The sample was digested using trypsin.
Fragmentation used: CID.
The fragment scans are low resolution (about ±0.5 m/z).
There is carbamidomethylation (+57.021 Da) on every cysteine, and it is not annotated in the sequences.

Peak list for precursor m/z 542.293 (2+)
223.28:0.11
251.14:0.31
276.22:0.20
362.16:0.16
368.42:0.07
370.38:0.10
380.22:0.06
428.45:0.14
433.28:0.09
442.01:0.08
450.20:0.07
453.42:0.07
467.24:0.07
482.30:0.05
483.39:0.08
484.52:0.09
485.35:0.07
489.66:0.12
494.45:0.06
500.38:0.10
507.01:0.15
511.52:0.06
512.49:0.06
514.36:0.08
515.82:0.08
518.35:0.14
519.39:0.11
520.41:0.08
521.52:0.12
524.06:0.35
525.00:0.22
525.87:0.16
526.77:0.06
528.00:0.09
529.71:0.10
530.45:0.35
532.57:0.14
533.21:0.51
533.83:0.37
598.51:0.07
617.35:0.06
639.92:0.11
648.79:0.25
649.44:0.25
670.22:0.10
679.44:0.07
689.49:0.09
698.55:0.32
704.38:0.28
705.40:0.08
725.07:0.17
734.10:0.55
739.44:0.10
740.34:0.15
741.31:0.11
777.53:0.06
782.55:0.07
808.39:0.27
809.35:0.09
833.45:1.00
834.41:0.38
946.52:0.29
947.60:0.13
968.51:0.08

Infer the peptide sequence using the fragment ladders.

With m/z 542.293 and charge 2+, the precursor has a neutral mass of 1082.571 Da.

The y-ion series, read from the C-terminus, with a start of 19.018 (water plus a proton):
y2 276.22: +257.20 = tentatively A + W, or C(+57.02) + P, or E + K/Q, or R + T, order unknown
y4 518.35: +242.13 = tentatively E + L/I, or K/Q + N, order unknown
y5 617.35: +99.00 = V
y6 704.38: +87.03 = S
y7 833.45: +129.07 = E
y8 946.52: +113.07 = L/I
Remainder from the last y ion to MH+: 137.06 = H

b series from the N-terminal end, starting value H+ (1.007):
b2 251.14: +250.13 = tentatively H + L/I, or S + Y, order unknown
b3 380.22: +129.08 = E
b4 467.24: +87.02 = S
b6 679.44: +212.20 = tentatively D + P, or L/I + V, order unknown
b7 808.39: +128.95 = E
Gap between the last b ion and the whole peptide (MH+, less water): 257.18 = tentatively A + W, or C(+57.02) + P, or E + K/Q, or R + T, order unknown

b 679.44 plus y 518.35 differs from the neutral mass plus two protons by 113.20 = L/I

Result: HLESVLE(257.20 Da), incomplete where a mass is shown. Mass does not tell L from I, so L stands for either.

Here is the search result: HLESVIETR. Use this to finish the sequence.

Gap 257.20 -> TR (257.149)
Total: 1082.572 Da calculated, 1082.571 Da from the precursor.

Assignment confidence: 99%
Matched peaks: [(276.22, "y2"), (518.35, "y4"), (617.35, "y5"), (704.38, "y6"), (833.45, "y7"), (946.52, "y8"), (251.14, "b2"), (380.22, "b3"), (467.24, "b4"), (679.44, "b6"), (808.39, "b7"), (362.16, "b3-18"), (450.20, "b4-17"), (533.21, "precursor-18^2+"), (705.40, "y6 iso1"), (809.35, "b7 iso1"), (834.41, "y7 iso1"), (947.60, "y8 iso1")]